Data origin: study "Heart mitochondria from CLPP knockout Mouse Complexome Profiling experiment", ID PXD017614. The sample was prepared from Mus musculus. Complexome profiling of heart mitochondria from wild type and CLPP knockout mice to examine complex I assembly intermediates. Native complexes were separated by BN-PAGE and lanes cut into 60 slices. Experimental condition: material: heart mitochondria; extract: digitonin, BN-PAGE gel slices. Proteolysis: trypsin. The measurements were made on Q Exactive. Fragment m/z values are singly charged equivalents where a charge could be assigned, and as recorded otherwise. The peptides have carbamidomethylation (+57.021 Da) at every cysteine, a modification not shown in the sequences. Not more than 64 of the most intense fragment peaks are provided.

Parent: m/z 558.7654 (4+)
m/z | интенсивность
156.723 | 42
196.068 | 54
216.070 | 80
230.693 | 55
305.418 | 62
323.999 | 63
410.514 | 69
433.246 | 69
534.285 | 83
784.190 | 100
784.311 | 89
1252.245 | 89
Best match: APEEVSDHNYESIQVTSAQK - 60%
Neutral mass: 2231.032 Da
Peak identities:
534.285  y5
433.246  y4